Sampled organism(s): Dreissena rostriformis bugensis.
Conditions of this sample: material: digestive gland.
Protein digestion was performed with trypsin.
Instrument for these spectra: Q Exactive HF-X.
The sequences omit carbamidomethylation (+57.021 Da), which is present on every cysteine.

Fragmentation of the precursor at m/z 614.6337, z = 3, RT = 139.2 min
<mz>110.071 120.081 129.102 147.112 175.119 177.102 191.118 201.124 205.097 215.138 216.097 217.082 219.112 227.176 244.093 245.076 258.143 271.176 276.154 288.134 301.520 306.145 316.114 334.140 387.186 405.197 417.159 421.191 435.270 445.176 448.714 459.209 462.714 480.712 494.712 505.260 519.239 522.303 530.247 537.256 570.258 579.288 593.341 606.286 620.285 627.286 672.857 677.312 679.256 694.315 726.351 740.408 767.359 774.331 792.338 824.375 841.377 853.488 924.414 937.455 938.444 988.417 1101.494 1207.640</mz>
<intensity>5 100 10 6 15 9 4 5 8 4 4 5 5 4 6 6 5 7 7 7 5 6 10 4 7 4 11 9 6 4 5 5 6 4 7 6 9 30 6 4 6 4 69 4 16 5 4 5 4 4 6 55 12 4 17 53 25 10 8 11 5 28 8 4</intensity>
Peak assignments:
- 147.112: y1
- 276.154: y2
- 405.197: y3
- 519.239: y4
- 620.285: y5
- 767.359: y6
- 824.375: y7
- 937.455: y8
- 215.138: b2
- 459.209: b4
- 530.247: b5
- 677.312: b6
- 792.338: b7
- 129.102: y1-H2O
- 258.143: y2-H2O
- 387.186: y3-H2O
- 774.331: b7-H2O
- 288.134: int GFT-H2O
- 306.145: int GFT
- 316.114: int DEA
- 334.140: int AFD
- 417.159: int TDEA
- 120.081: immonium F
Top hit: ITDEAFDILGFTNEEK
Est. probability: 99%
Mods: none
Elemental formula: C82H124N18O30
Calculated mass: 1840.8731 Da
Error: +3.4 ppm
Intensity explained: 43%
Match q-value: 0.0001
Protein match: Myosin heavy chain (DPMN_036159, A0A9D4MD52)
Residues: 339-354